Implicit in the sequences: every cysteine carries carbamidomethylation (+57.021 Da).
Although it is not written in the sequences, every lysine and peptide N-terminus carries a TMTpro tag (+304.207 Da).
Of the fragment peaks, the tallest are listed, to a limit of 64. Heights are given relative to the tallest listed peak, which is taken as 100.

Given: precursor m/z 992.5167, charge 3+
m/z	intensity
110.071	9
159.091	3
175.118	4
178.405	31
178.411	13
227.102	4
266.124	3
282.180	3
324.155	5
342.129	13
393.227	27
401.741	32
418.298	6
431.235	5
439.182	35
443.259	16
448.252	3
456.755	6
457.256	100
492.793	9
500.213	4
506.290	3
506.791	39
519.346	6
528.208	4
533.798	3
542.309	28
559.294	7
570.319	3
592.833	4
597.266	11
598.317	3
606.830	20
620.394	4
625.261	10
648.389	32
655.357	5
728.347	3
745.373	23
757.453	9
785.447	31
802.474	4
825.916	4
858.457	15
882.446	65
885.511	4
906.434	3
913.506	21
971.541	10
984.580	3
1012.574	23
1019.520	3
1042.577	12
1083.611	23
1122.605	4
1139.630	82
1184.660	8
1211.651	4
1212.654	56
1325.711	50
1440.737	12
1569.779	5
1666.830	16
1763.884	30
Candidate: LTEHQVAEPPEDWPALIWQQQR [0.99]
Formula: C129[13C]7H204N34[15N]2O39
Matched intensity: 86%
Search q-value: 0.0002
Protein match: Enhancer of mRNA-decapping protein 4 (EDC4, Q6P2E9)
Organism: Homo sapiens
Observed mass: 2974.528 Da
Order not shown by the fragments: none
Annotated peaks: 110.07: Imm-H, 159.09: Imm-W, 175.12: y1, 227.10: int(EP), 266.12: int(HQ), 282.18: int(PAL), 324.16: int(EPP), 342.13: int(PED), 393.23: b4++, 418.30: b1, 431.24: y3, 439.18: int(PPED), 448.25: b5-H2O++, 457.26: b5++, 506.79: b6++, 519.35: b2, 528.21: int(PEDW), 533.80: b7-NH3++, 542.31: b7++, 559.29: y4, 570.32: y9++, 598.32: b8-NH3++, 606.83: b8++, 620.39: a3, 625.26: int(PPEDW), 648.39: b3, 655.36: b9++, 728.35: y5-NH3, 745.37: y5, 757.45: a4, 785.45: b4, 825.92: b12++, 858.46: y6, 882.45: y14++, 885.51: a5, 913.51: b5, 971.54: y7, 984.58: a6, 1012.57: b6, 1042.58: y8, 1083.61: b7, 1122.61: y9-NH3, 1139.63: y9, 1184.66: a8, 1212.65: b8, 1325.71: y10, 1440.74: y11, 1569.78: y12, 1666.83: y13, 1763.88: y14

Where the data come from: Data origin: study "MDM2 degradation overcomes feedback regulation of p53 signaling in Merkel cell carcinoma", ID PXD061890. Source organism: Homo sapiens. The proteins had been digested by trypsin. Precursors were fragmented using HCD; instrument: Orbitrap Fusion Lumos.